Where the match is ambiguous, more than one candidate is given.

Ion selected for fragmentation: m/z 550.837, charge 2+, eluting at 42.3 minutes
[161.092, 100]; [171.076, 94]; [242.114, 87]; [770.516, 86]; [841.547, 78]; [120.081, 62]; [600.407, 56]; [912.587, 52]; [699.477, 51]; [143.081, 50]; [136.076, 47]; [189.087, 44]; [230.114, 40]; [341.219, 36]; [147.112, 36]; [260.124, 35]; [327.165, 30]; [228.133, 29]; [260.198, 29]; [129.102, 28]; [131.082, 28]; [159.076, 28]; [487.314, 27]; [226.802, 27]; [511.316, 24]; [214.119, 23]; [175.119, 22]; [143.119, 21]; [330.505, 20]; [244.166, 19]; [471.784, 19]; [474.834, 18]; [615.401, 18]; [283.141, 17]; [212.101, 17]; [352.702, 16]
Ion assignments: 147.11 y_1; 260.20 y_2; 600.41 y_5; 699.48 y_6; 770.52 y_7; 841.55 y_8; 912.59 y_9; 189.09 b_2; 260.12 b_3; 129.10 y_1-H2O; 171.08 b_2-H2O; 242.11 b_3-H2O; 161.09 a_2; 131.08 internal SA-CO; 143.08 internal AA; 159.08 internal SA; 212.10 internal SAA-H2O; 214.12 internal AAA; 228.13 internal LN; 230.11 internal SAA; 341.22 internal LNL
Best match: TSAAAVLNLIK 99%
Mods: none
Calculated mass: 1099.6601 Da
Share of listed intensity explained: 73%
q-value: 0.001
Organism: Olea europaea
Observed mass: 1099.659 Da
Cleavage: one end was not made by the enzyme
Residues whose order the peaks leave open: T1-S2, L7-L9

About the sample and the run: Sample origin: Olea europaea subsp. europaea. Experimental condition: strain: cultivar Galega vulgar, embryogenic line; material: conditioned culture medium (secretome). The digest was prepared with trypsin. Spectra from Orbitrap Exploris 240.